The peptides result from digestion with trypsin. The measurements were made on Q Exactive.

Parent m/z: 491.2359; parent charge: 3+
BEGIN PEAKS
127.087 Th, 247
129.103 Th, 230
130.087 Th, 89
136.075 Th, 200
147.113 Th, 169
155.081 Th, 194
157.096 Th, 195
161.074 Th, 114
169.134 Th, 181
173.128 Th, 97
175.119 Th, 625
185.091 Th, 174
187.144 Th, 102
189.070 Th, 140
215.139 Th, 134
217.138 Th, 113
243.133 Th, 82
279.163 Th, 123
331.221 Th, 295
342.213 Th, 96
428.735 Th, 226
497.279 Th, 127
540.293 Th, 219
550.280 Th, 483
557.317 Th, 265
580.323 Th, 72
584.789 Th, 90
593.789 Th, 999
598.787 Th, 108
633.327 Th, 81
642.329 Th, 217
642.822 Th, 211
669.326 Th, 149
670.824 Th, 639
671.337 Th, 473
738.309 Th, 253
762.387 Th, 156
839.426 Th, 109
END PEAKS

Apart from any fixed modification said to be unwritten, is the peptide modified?
Modifications to report: none.

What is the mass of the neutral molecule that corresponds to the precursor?
1470.686 Da, where the mass equals 3 times (m/z − 1.00728).

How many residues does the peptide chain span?
It has 14 residues.

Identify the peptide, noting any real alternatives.
- MGPSGGEGIEPERR (confidence 99%)

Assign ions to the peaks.
ion	m/z
y1	175.12
y2	331.22
y4	557.32
y4++	279.16
y7++	428.74
y10++	550.28
y11++	593.79
y12++	642.33
y13++	670.82
b2	189.07
y4-NH3	540.29
y5-NH3	669.33
y7-NH3	839.43
y11-H2O++	584.79
y12-H2O++	633.33
a2	161.07
internal GP-CO	127.09
internal GP	155.08
internal PS-CO	157.10
internal PS	185.09
internal IE-CO	215.14
internal IE	243.13

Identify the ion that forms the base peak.
The signal at m/z 593.789 is annotated y11++: the last 11 residues (SGGEGIEPERR), charge 2+.

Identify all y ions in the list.
y1, y2, y4, y7, y10, y11, y12 and y13.

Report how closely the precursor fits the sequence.
Error -1.8 ppm vs. calculated m/z 491.2368.